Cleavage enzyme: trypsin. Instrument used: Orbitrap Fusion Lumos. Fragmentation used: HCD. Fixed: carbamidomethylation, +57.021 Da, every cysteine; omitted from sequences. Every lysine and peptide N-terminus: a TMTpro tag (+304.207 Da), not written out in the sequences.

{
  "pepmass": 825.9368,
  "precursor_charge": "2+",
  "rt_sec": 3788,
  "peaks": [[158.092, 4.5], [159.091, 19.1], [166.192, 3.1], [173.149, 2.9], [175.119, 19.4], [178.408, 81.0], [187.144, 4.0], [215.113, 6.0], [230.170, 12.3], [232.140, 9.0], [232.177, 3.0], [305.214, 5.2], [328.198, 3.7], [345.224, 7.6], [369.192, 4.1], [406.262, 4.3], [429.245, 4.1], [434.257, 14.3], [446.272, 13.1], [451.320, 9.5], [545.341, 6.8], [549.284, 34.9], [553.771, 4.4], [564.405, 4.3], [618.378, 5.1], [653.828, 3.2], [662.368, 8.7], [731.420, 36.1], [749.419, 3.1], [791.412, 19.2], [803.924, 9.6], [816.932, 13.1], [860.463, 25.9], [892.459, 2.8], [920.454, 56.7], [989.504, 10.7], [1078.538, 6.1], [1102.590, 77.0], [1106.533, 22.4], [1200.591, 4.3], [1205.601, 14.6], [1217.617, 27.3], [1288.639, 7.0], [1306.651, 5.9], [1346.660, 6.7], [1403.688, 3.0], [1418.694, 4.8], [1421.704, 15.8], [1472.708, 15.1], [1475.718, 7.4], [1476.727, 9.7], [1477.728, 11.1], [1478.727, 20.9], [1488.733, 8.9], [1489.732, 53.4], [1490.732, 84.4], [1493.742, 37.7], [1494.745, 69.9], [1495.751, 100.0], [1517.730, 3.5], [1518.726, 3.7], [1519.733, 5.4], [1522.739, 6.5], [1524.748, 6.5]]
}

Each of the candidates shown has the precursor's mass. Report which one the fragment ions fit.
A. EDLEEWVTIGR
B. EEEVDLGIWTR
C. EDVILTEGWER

Candidate A. In terms of matched b and y ions, the counts are 18 for A, 6 for B and 6 for C.

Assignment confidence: 0.99
Peak assignments: 1102.590 is y9 | 920.454 is b5 | 731.420 is y6 | 549.284 is b2 | 1217.617 is y10 | 860.463 is y7 | 1106.533 is b6 | 175.119 is y1 | 791.412 is b4 | 159.091 is Imm-W | 1205.601 is b7 | 434.257 is b1 | 816.932 is parent-H2O++ | 446.272 is y4 | 989.504 is y8 | 232.140 is y2 | 662.368 is b3 | 345.224 is y3 | 1288.639 is b8-H2O | 545.341 is y5 | 1078.538 is a6 | 215.113 is y2-NH3 | 1306.651 is b8 | 305.214 is tag ion | 158.092 is y1-NH3 | 406.262 is a1 | 1200.591 is y10-NH3 | 429.245 is y4-NH3 | 328.198 is y3-NH3 | 892.459 is a5